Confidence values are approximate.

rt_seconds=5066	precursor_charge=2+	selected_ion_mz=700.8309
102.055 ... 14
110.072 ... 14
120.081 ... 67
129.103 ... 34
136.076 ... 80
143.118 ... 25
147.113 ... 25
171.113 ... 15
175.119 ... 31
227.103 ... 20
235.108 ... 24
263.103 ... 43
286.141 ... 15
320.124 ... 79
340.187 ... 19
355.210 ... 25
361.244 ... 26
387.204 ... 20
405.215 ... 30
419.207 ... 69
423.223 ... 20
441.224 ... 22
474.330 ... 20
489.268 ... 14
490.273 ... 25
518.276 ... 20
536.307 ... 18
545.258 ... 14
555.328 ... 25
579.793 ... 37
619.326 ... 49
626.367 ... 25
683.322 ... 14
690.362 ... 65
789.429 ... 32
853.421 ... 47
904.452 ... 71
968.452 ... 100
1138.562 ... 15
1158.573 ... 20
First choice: FDGIDYATVPM[Oxidation]R
Certainty: 99%
Not ruled out: nothing close
Calculated monoisotopic mass: 1399.6442 Da; Matched intensity: 69%; Backbone bonds with an ion: 9 of 11; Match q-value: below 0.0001; Neutral mass: 1399.647 Da
Identified fragments: 120.081 Imm-F, 136.076 Imm-Y, 143.118 int GI-CO, 171.113 int GI, 175.119 y1, 235.108 a2, 263.103 b2, 286.141 int DGI, 320.124 b3, 355.210 y3-CH4SO, 419.207 y3, 518.276 y4, 555.328 y5-CH4SO, 619.326 y5, 626.367 y6-CH4SO, 690.362 y6, 789.429 y7-CH4SO, 853.421 y7, 904.452 y8-CH4SO, 968.452 y8, 1138.562 y10

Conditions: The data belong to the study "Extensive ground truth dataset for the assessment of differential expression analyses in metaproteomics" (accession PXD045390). The sample was digested using trypsin. Spectra from Orbitrap Exploris 480, fragmentation method HCD.